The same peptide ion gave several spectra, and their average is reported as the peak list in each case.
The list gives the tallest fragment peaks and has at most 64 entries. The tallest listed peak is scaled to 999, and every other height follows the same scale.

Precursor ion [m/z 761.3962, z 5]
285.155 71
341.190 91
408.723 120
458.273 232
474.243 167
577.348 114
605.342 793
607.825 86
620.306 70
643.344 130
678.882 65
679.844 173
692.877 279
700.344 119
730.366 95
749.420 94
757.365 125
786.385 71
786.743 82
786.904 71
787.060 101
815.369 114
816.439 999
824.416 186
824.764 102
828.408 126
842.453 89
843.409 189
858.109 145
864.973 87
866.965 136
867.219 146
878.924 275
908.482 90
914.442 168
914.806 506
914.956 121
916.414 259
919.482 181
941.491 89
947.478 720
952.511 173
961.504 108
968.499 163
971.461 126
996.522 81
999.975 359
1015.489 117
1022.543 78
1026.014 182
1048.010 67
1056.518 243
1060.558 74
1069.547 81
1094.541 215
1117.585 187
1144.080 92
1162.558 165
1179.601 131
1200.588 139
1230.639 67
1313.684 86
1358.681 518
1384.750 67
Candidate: RSTIFPNMIGLTIAVHN(deam)GRQ(deam)HVPVFVTDEMVGHK
Reliability: 0.65
Other contenders: RSTIFPN(deam)MIGLTIAVHN(deam)GRQHVPVFVTDEMVGHK (confidence 0.25); RSTIFPNMIGLTIAVHN(deam)GR(cit)QHVPVFVTDEMVGHK (confidence 0.05)
Species: Escherichia coli
Matched peaks (top candidate): 341.190: y3 | 700.344: y6 | 815.369: y7 | 916.414: y8 | 1015.489: y9 | 1162.558: y10 | 1358.681: y12 | 679.844: y12^2 | 787.060: y21^3 | 996.522: y27^3 | 458.273: b4 | 605.342: b5 | 816.439: b7 | 408.723: b7^2 | 947.478: b8 | 474.243: b8^2 | 1060.558: b9 | 1117.585: b10 | 749.420: b14-H2O^2 | 577.348: a5 | 919.482: a8

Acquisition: Source organism: Escherichia coli. For these spectra the fragmentation method was HCD.